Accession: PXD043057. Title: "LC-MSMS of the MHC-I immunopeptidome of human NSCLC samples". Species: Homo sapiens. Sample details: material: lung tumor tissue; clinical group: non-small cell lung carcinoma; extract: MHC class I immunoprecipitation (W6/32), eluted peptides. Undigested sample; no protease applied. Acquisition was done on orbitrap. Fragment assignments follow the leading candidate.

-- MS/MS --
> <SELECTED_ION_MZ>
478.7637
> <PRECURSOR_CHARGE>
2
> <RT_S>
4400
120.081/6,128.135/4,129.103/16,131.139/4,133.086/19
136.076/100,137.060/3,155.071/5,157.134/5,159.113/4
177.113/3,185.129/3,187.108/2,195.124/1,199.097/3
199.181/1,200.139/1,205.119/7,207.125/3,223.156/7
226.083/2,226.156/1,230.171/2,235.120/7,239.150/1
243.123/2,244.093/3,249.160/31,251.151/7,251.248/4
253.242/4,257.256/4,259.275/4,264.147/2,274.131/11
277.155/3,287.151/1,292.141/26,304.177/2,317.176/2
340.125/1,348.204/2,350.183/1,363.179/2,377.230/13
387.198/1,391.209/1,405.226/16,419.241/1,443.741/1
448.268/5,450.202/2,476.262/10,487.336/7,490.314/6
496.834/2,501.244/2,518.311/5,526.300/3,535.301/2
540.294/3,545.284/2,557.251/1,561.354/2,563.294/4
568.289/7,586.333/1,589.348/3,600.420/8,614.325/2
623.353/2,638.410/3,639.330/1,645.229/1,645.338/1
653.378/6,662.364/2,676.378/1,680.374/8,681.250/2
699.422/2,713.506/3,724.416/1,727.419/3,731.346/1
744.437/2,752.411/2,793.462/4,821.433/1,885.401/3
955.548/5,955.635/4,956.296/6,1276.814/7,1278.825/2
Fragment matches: y2 +SV at 205.12, y5 +HIA at 526.30, y6 +P at 623.35, y7 +G at 680.37, y8 +L at 793.46, b2 +YL at 277.16, b5 +GPH at 568.29, b7 +IA at 752.41, y2-H2O at 187.11, y7-H2O at 662.36, b8-H2O at 821.43, a2 at 249.16, a5 at 540.29, a7 at 724.42, internal GPH at 292.14, internal PHI at 348.20, internal LGPH at 405.23, internal PHIA at 419.24, immonium Y at 136.08
Likeliest peptide: YLGPHIASV, 0.99
Chemical formula: C45H69N11O12
Share of listed intensity explained: 43%
Cleavages seen: 6 of 8
Protein: Vacuole membrane protein 1 (VMP1, Q96GC9)
Position in protein: 137-145
Precursor neutral mass: 955.513 Da
Residues the ladder does not order: I6-A7, S8-V9